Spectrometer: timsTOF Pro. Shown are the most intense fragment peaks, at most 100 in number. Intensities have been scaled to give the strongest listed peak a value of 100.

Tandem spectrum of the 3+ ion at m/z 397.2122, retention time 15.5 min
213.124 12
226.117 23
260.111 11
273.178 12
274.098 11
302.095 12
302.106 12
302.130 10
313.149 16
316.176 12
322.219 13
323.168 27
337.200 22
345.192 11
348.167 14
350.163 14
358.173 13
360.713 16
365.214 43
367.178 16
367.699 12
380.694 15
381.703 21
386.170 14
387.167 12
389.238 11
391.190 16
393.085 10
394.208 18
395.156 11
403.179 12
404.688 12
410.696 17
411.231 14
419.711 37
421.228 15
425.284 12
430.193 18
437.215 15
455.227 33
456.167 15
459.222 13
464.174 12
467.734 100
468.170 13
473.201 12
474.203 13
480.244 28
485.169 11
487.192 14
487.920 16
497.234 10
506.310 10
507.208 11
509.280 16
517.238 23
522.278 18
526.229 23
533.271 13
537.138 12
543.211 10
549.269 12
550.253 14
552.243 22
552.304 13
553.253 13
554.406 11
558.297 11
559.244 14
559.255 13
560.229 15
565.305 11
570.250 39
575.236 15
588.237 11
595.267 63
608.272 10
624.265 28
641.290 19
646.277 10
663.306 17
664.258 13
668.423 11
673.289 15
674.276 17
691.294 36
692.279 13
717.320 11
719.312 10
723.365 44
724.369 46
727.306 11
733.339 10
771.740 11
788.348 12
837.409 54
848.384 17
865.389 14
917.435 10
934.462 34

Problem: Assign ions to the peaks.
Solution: 365.21 -> y3 +AFK; 480.24 -> y4 +D; 595.27 -> y5 +D; 723.37 -> y6 +K; 837.41 -> y7 +N; 934.46 -> y8 +P; 467.73 -> y8²⁺; 410.70 -> y7-NH3²⁺; 917.44 -> y8-NH3; 459.22 -> y8-NH3²⁺; 302.10 -> int DDA; 358.17 -> int NKD; 430.19 -> int KDDA; 455.23 -> int PNKD; 473.20 -> int NKDD; 570.25 -> int PNKDD; 641.29 -> int PNKDDA

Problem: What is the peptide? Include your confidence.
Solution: VGVPNKDDAFK, probability 0.99

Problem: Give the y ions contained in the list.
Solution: y3, y4, y5, y6, y7 and y8.

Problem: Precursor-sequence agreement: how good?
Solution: Theoretical m/z = 397.2119, thus error = +0.7 ppm.

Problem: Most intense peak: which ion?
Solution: m/z: 467.734 | Ion: y8²⁺ | Description: the last 8 residues (PNKDDAFK), charge 2+